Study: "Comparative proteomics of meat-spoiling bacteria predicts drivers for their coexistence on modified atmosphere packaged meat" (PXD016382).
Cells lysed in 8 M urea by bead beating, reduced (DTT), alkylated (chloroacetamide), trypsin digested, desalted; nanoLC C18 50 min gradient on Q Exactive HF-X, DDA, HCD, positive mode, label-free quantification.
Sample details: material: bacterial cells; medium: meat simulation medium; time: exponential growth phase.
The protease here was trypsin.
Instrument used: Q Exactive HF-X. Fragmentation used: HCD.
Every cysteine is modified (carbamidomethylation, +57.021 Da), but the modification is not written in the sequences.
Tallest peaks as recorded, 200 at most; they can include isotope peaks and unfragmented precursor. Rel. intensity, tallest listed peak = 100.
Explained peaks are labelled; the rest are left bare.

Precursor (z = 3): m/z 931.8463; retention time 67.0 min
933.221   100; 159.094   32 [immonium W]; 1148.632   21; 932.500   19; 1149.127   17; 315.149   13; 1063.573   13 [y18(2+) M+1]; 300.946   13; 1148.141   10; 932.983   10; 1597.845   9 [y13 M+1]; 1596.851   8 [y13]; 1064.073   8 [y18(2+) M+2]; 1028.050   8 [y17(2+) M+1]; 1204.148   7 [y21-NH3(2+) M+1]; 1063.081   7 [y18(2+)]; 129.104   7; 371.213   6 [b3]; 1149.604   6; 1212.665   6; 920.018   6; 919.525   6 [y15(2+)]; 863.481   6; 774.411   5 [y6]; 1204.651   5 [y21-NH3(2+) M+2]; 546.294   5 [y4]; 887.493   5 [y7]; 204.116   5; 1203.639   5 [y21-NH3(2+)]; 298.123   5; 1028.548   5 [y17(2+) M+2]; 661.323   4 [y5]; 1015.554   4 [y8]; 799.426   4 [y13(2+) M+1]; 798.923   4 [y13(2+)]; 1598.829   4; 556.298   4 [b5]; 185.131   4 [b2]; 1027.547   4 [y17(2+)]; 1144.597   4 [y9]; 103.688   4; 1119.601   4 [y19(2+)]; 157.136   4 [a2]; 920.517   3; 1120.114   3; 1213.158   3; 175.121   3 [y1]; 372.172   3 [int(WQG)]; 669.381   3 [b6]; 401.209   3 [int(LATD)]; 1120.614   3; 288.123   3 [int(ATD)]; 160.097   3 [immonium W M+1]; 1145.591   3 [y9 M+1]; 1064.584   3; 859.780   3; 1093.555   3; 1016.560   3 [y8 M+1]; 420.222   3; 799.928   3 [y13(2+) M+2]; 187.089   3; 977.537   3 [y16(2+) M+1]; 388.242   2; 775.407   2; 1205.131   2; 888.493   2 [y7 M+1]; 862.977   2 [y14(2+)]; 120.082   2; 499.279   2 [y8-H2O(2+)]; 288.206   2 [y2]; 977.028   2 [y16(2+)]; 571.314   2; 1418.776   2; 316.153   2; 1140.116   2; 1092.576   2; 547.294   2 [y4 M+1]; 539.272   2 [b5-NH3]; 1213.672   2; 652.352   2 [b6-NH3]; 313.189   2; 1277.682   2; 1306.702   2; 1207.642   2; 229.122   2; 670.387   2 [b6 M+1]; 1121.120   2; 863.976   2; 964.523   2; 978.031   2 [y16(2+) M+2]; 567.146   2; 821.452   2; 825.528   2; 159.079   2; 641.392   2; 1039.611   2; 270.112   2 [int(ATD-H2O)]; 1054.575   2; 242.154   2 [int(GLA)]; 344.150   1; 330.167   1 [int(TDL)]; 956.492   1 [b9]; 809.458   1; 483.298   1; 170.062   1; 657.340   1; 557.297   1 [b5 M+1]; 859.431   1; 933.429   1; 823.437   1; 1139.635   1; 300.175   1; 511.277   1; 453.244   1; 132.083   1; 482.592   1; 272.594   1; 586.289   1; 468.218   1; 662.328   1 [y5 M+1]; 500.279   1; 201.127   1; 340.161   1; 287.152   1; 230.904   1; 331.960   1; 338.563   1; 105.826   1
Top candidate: ALWQGLATDLKPQNLEQLIDEEIR (99%)
Elemental formula: C124H201N33O40
Monoisotopic mass: 2792.4709 Da
Error: +16.5 ppm
Precursor neutral mass: 2792.517 Da
Order taken from the database: A1-L2, Q4-G5, P12-L15